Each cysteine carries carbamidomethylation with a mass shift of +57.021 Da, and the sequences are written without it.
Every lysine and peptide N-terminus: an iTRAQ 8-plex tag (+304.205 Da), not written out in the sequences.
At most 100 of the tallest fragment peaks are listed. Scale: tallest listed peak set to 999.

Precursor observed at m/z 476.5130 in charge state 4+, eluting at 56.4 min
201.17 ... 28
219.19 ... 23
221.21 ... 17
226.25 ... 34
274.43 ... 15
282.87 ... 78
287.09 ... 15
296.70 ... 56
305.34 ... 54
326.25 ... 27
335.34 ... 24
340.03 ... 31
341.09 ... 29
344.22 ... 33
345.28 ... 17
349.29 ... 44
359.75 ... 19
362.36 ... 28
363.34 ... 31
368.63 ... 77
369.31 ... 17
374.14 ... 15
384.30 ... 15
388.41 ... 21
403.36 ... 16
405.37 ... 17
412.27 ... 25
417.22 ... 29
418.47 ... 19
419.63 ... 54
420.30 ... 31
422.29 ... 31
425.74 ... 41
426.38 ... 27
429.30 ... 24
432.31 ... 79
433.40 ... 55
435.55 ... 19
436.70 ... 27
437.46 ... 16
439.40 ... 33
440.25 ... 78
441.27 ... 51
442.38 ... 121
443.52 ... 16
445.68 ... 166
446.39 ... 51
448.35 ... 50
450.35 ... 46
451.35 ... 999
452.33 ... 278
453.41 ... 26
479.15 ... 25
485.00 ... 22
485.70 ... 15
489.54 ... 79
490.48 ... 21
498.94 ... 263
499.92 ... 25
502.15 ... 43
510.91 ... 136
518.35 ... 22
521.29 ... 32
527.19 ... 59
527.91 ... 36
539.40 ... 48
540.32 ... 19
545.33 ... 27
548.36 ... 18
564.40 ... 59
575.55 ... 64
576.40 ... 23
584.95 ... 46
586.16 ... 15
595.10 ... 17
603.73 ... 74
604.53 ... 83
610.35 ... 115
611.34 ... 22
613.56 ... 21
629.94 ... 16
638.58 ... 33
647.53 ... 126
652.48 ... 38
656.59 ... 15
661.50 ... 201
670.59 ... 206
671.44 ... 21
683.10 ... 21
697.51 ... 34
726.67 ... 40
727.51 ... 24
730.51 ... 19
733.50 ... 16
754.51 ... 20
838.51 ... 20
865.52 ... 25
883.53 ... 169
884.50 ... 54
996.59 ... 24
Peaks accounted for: {"b6++": 442.38, "y1+": 451.35, "b7++": 498.94, "y7++": 510.91, "b2-H2O+": 521.29, "b2+": 539.40, "b2+ iso1": 540.32, "y2+": 564.40, "b3+": 610.35, "b3+ iso1": 611.34, "y10++": 647.53, "b11-H2O++ or y3-NH3+": 661.50, "b11++": 670.59, "b6+": 883.53, "b6+ iso1": 884.50, "b7+": 996.59}
Proposed peptide: FSASGELGN[+0.9840]GNIK (85%); else FSASGELGNGN[+0.9840]IK (10%)
These differ only in where the modification sits.
Theoretical neutral mass: 1902.0308 Da
Precursor mass error: -4.2 ppm
Matched intensity: 45%
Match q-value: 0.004
Protein match: Proliferating cell nuclear antigen (Pcna, P04961)
Location: 169-181
Order taken from the database: F1-S2, S4-E6, G8-N11

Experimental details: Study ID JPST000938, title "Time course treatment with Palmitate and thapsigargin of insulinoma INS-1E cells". Sample source (organism): Rattus rattus. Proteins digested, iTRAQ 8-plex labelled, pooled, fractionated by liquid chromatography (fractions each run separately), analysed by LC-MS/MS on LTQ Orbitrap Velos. Sample conditions: material: INS-1E insulinoma cells; strain: INS-1E. Protein cleavage by trypsin. Spectra from LTQ Orbitrap Velos, fragmentation method CID. Low-resolution MS/MS; allow 0.5 m/z on fragment masses.